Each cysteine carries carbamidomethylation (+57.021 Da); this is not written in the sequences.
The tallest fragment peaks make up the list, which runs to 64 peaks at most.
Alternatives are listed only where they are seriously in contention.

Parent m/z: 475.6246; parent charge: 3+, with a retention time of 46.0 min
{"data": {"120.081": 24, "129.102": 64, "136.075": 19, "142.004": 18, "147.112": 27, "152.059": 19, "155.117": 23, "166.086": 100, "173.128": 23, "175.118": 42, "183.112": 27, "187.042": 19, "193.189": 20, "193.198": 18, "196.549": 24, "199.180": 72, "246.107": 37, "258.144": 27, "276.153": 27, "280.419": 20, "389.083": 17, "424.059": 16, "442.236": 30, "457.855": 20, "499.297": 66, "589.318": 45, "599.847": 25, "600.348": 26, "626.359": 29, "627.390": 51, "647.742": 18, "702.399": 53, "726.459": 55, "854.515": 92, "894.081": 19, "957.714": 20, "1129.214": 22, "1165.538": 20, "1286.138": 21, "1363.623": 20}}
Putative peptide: ILSGTVQVKPNIR (99%)
PTMs: none; Formula: C63H113N19O18; Monoisotopic mass: 1423.8511 Da; Observed mass: 1423.852 Da
Explained peaks: 175.118: y1 | 199.180: a2 | 246.107: int(SGT) | 258.144: int(LSG) | 499.297: y4 | 599.847: y11++ | 600.348: y11++ M+1 | 627.390: y5 | 726.459: y6 | 854.515: y7

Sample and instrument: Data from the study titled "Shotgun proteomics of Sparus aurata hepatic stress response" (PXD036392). Origin (species): Sparus aurata. Recorded for this sample: material: liver; trial: overcrowding; time: 54 days. Digestion protease: trypsin. Instrument for these spectra: Q Exactive.